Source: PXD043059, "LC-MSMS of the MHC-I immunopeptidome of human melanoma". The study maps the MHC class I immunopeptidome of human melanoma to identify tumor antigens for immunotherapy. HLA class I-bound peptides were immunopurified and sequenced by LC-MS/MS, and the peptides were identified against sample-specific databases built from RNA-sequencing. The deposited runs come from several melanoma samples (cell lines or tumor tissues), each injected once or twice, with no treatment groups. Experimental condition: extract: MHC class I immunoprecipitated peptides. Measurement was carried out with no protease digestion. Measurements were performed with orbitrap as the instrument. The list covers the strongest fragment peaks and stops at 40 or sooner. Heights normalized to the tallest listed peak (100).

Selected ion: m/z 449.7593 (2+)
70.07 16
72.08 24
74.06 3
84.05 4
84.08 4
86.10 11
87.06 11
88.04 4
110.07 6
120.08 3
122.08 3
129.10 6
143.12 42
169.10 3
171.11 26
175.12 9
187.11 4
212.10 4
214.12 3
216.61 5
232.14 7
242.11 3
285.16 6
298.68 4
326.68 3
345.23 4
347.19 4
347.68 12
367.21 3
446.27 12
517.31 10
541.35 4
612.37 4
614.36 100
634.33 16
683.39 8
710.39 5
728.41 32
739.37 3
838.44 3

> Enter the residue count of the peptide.
9 residues in total.

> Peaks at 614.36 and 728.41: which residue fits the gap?
The distance between the peaks is 114.05, which fits the residue mass of asparagine (N), 114.04.

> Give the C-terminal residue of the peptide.
R, arginine.

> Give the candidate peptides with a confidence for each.
AVNPATIGR (0.99)

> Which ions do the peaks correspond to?
175.12 y1 +R
232.14 y2 +G
345.23 y3 +I
446.27 y4 +T
517.31 y5 +A
614.36 y6 +P
728.41 y7 +N
171.11 b2 +AV
285.16 b3 +N
298.68 y6-H2O 2+
710.39 y7-H2O
143.12 a2
169.10 internal PA
212.10 internal NP
214.12 internal VN
70.07 imm(P)
72.08 imm(V)
74.06 imm(T)
86.10 imm(L/I)
87.06 imm(N)

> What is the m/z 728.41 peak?
The peak at m/z 728.41 is y7: the last 7 residues (NPATIGR), charge 1+.

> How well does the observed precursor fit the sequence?
The deviation from the calculated m/z of 449.7589 is +0.9 ppm.